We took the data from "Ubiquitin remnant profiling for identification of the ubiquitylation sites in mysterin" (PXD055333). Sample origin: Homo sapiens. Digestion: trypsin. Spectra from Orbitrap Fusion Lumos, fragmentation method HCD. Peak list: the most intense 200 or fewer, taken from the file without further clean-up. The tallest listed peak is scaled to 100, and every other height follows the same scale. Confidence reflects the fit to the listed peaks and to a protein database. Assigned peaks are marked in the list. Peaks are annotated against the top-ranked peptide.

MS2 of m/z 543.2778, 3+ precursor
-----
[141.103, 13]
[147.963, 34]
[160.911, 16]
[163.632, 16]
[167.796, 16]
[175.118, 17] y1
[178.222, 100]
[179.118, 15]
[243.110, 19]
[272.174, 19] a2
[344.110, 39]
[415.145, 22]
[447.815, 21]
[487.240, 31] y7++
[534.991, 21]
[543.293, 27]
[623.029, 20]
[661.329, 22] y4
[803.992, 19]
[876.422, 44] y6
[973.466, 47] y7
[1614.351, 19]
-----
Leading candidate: WLQNIPSQDEK[+114.0429]R
Est. probability: 90%
PTMs: a diglycine remnant of ubiquitin on K11
Monoisotopic mass: 1626.8114 Da
Precursor error: +0.1 ppm
Matched intensity: 30%
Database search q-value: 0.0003
Species: Homo sapiens